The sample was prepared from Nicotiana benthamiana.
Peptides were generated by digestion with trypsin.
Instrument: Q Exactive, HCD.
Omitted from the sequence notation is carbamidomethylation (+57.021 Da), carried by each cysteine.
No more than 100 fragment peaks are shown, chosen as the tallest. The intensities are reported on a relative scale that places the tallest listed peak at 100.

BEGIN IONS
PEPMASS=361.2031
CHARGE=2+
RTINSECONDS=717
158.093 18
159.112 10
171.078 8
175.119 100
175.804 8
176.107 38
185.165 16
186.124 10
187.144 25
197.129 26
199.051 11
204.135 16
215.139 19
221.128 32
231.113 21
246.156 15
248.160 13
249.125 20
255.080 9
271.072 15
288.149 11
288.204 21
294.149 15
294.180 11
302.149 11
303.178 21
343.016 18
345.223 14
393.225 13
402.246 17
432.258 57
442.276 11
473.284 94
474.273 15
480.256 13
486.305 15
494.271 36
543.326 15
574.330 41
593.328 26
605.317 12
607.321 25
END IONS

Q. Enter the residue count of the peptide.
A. The peptide is 7 residues long.

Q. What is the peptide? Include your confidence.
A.
  FTAVGAR (very high)

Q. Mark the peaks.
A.
158.093  y(1)-NH3
175.119  y(1)
221.128  a(2)
231.113  b(2)-H2O
246.156  y(2)
249.125  b(2)
302.149  b(3)-H2O
303.178  y(3)
402.246  y(4)
473.284  y(5)
574.330  y(6)

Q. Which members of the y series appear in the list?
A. y1, y2, y3, y4, y5 and y6.